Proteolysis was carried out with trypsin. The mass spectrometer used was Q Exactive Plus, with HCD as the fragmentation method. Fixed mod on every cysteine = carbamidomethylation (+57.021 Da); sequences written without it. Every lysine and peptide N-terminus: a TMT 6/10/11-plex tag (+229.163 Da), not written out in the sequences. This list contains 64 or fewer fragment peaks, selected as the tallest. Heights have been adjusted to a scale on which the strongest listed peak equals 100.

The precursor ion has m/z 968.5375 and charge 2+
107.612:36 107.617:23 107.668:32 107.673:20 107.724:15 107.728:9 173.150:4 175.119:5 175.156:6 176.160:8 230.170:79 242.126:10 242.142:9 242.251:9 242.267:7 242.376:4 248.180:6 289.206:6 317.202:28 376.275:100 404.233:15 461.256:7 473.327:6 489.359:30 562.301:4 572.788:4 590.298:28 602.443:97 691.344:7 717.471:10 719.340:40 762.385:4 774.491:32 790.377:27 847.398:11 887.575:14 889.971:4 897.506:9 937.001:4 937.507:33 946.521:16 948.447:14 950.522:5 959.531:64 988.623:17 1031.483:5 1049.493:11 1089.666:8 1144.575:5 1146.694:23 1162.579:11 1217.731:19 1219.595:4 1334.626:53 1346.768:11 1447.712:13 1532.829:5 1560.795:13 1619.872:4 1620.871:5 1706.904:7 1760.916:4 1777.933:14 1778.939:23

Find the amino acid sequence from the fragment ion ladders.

A neutral mass of 1935.060 Da follows from the precursor at m/z 968.5375 with charge 2+.

y ladder, starting at 19.018 for water plus a proton, read from the C-terminus:
y1 376.275: +357.257 = K(+229.16)
y2 489.359: +113.084 = L/I
y3 602.443: +113.084 = L/I
y4 717.471: +115.028 = D
y5 774.491: +57.020 = G
y6 887.575: +113.084 = L/I
y7 988.623: +101.048 = T
y8 1089.666: +101.043 = T
y9 1146.694: +57.028 = G
y10 1217.731: +71.037 = A
y11 1346.768: +129.037 = E
y 1532.829: +186.061 = a gap that fits W, or A + D, or E + G (order open)
y 1619.872: +87.043 = S
MH+ exceeds the last y ion by 316.20, corresponding to S with the terminal +229.16

b ions: N-terminus first, starting mass one proton (1.007):
b1 317.202: +316.195 = S with the terminal +229.16
b2 404.233: +87.031 = S
b3 461.256: +57.023 = G
b4 590.298: +129.042 = E
b5 719.340: +129.042 = E
b6 790.377: +71.037 = A
b7 847.398: +57.021 = G
b8 948.447: +101.049 = T
b9 1049.493: +101.046 = T
b10 1162.579: +113.086 = L/I
b11 1219.595: +57.016 = G
b12 1334.626: +115.031 = D
b13 1447.712: +113.086 = L/I
b14 1560.795: +113.083 = L/I
What is left from the last b ion to MH+ less water: 357.26 = K(+229.16)

So the match is SSGEEAGTTLGDLLK, and its mass works out to 1935.057 Da. Caveat: nothing in these steps tells L from I.

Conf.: 99%
Marked peaks: cleaved tag 230.17 | a1 289.21 | b1 317.20 | y1 376.28 | b2 404.23 | b3 461.26 | y2 489.36 | a4 562.30 | b4 590.30 | y3 602.44 | a5 691.34 | y4 717.47 | b5 719.34 | a6 762.39 | y5 774.49 | b6 790.38 | b7 847.40 | y6 887.58 | b8 948.45 | prec-18^2 959.53 | y7 988.62 | b9-18 1031.48 | b9 1049.49 | y8 1089.67 | b10-18 1144.58 | y9 1146.69 | b10 1162.58 | y10 1217.73 | b11 1219.60 | b12 1334.63 | y11 1346.77 | b13 1447.71 | y13 1532.83 | b14 1560.80 | y14 1619.87 | y14 13C 1620.87